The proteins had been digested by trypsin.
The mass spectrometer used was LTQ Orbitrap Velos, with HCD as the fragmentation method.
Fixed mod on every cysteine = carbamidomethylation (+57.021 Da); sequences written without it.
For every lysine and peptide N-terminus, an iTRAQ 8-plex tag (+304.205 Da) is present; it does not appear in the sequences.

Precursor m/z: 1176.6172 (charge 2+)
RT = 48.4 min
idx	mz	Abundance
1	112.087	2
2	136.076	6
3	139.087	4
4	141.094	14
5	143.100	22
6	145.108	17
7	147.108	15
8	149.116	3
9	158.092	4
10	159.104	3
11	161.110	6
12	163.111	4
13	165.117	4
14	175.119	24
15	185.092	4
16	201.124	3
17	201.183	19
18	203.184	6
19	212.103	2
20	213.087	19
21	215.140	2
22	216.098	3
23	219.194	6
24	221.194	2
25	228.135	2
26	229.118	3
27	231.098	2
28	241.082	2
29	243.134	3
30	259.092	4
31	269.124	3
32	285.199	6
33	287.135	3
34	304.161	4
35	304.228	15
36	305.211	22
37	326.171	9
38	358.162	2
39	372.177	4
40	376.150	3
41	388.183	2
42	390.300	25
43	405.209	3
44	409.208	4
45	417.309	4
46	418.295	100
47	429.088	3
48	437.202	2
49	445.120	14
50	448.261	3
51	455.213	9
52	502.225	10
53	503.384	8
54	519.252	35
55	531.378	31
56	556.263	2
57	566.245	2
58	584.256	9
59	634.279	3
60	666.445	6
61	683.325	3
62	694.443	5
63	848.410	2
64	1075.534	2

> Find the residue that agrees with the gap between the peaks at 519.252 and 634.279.
Measured gap 115.027 versus residue mass 115.027: a match to aspartate (D).

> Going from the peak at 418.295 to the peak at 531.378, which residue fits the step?
It works out to 113.083, which fits leucine or isoleucine (L/I) (residue mass 113.084).

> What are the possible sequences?
1. ILYPDLEEVQTLDNTER (0.99)

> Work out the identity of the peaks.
[(112.09, "R-NH3 immonium"), (136.08, "Y immonium"), (158.09, "y1-NH3"), (175.12, "y1"), (185.09, "int PD-CO"), (201.12, "int DL-CO"), (213.09, "int PD"), (215.14, "int TL"), (216.10, "int NT"), (228.14, "int VQ"), (229.12, "int DL"), (231.10, "int TE"), (241.08, "int EE-H2O"), (243.13, "int LE"), (259.09, "int EE"), (287.14, "y2-NH3"), (304.16, "y2"), (305.21, "intact tag"), (326.17, "int PDL"), (358.16, "int DLE"), (372.18, "int LEE"), (376.15, "int YPD"), (388.18, "y3-NH3"), (390.30, "a1"), (405.21, "y3"), (418.30, "b1"), (455.21, "int PDLE"), (502.23, "y4-NH3"), (503.38, "a2"), (519.25, "y4"), (531.38, "b2"), (584.26, "int PDLEE"), (634.28, "y5"), (666.45, "a3"), (683.33, "int PDLEEV"), (694.44, "b3"), (848.41, "y7"), (1075.53, "y9")]

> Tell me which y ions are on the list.
y1, y2, y3, y4, y5, y7 and y9.

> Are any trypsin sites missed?
No missed cleavages.

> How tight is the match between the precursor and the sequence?
The theoretical value, m/z 1176.6154, yields a relative error of +1.5 ppm.

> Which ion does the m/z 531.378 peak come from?
The m/z 531.378 peak is b2, meaning the first 2 residues (IL), charge 1+.